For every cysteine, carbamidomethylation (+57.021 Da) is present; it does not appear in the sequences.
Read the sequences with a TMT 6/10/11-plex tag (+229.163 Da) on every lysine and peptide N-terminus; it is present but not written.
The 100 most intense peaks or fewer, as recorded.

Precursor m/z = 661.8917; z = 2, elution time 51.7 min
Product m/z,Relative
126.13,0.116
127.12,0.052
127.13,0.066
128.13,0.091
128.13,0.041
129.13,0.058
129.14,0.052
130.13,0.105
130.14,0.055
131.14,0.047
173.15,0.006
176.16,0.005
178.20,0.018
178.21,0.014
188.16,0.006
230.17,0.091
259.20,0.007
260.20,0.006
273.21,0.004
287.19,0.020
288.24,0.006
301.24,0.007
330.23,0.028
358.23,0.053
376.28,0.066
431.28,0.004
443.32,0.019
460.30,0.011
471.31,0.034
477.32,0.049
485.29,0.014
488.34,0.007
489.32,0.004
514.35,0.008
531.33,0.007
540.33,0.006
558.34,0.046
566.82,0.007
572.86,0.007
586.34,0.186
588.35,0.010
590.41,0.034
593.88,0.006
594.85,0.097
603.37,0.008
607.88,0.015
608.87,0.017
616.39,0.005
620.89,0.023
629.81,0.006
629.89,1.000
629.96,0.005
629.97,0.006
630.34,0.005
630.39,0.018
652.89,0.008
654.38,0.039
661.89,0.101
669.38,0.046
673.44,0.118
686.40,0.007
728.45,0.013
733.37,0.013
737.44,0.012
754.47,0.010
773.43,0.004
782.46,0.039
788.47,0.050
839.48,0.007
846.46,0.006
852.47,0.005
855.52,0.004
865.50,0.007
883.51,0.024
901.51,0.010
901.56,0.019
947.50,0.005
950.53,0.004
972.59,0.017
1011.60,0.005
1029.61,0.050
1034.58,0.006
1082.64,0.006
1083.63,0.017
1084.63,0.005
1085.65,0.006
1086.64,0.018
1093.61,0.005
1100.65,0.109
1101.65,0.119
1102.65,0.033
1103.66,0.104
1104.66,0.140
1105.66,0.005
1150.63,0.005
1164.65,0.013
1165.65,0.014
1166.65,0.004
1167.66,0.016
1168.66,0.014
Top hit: GALDM[Oxidation]LTK (confidence 99%)
Formula: C52[13C]8H105N11[15N]2O17S | Mass error: +0.6 ppm | Intensity explained: 71% | Protein: L-xylulose reductase (Dcxr, Q91X52) | Taxon: Mus musculus
Matched peaks: 376.28 (y(1)); 477.32 (y(2)); 590.41 (y(3)); 737.44 (y(4)); 852.47 (y(5)); 287.19 (b(1)); 358.23 (b(2)); 471.31 (b(3)); 586.34 (b(4)); 733.37 (b(5)); 846.46 (b(6)); 947.50 (b(7)); 460.30 (y(2)-NH3); 673.44 (y(4)-CH4SO); 788.47 (y(5)-CH4SO); 901.56 (y(6)-CH4SO); 972.59 (y(7)-CH4SO); 669.38 (b(5)-CH4SO); 782.46 (b(6)-CH4SO); 883.51 (b(7)-CH4SO); 259.20 (a(1)); 330.23 (a(2)); 443.32 (a(3)); 558.34 (a(4)); 629.89 (parent-CH4SO(2+)); 652.89 (parent-H2O(2+)); 661.89 (parent(2+)); 230.17 (tag ion); 126.13 (reporter ion); 127.12 (reporter ion); 127.13 (reporter ion); 128.13 (reporter ion); 128.13 (reporter ion); 129.13 (reporter ion); 129.14 (reporter ion); 130.13 (reporter ion); 130.14 (reporter ion); 131.14 (reporter ion)

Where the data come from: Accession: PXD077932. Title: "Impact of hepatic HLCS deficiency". Sample source (organism): Mus musculus. Sample details: run type: fraction series; material: liver; genotype: Hlcs floxed; time: 24 h fasted; tmt mix: eGFP-injected control and iCre-injected Hlcs liver knockout; fraction: 6. Proteins were digested with trypsin. Recorded with HCD fragmentation (instrument: Orbitrap Fusion Lumos).